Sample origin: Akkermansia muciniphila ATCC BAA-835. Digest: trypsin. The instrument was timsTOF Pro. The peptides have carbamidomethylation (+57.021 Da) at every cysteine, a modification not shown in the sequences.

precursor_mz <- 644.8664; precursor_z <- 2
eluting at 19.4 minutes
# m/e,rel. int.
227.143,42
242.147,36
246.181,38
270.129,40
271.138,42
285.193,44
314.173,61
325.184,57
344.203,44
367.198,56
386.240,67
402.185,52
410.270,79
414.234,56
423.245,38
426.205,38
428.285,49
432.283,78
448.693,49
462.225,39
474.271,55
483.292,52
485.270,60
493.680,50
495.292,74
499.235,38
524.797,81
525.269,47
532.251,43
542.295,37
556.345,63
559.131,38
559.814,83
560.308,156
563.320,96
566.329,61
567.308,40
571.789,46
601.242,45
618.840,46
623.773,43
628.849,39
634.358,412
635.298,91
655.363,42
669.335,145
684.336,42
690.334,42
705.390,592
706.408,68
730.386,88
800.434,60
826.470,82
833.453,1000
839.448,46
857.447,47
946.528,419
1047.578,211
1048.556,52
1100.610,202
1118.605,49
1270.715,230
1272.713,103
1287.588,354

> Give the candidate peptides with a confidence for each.
GIATLQAAMLATK (very strong, 99%)

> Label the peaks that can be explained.
y8 = 833.45; y7 = 705.39; y9 = 946.53; y6 = 634.36; y10 = 1047.58; y11-H2O = 1100.61; y5 = 563.32; y11++ = 559.81; y4 = 432.28; b6-H2O = 566.33; b4-H2O = 325.18; internal-ATLQ = 414.23; y11 = 1118.61; b9 = 857.45; b9-H2O = 839.45; y7-H2O++ = 344.20; internal-QAA = 271.14; b7 = 655.36; b6-NH3 = 567.31; b3 = 242.15

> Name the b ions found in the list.
b3, b7 and b9.

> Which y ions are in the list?
y4, y5, y6, y7, y8, y9, y10 and y11.

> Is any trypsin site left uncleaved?
Zero.

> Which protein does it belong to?
Tetratricopeptide TPR_2 repeat protein (Amuc_1240, B2URI0), residues 225 to 237.